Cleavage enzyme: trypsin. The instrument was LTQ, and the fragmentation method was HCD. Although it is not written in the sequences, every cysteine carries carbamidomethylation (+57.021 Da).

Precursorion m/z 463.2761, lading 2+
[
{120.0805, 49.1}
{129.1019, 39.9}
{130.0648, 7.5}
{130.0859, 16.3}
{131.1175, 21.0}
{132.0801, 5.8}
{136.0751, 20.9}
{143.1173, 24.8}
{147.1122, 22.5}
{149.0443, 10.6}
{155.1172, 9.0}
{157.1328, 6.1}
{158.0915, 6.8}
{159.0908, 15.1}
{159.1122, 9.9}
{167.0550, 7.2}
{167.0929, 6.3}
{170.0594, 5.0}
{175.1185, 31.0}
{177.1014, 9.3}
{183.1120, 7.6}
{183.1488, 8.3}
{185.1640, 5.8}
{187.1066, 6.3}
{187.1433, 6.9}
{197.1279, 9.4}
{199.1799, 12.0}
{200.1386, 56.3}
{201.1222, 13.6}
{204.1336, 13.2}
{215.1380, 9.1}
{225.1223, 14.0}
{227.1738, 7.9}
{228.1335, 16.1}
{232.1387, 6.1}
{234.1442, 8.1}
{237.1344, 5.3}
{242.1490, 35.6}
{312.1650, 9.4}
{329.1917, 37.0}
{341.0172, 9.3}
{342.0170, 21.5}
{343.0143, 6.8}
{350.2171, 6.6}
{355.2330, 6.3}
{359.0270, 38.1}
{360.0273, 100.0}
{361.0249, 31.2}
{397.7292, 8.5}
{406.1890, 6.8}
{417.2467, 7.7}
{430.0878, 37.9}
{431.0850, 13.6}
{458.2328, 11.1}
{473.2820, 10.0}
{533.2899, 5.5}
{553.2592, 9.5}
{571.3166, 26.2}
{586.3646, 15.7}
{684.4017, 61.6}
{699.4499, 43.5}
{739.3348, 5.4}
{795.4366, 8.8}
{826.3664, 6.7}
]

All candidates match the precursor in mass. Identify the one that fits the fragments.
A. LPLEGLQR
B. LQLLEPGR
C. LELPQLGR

Answer: B

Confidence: 0.99
Matched peaks: 175.1185 y_1; 232.1387 y_2; 329.1917 y_3; 458.2328 y_4; 571.3166 y_5; 684.4017 y_6; 242.1490 b_2; 355.2330 b_3; 158.0915 y_1-NH3; 312.1650 y_3-NH3; 795.4366 y_7-NH3; 397.7292 y_7-H2O^2+; 225.1223 b_2-NH3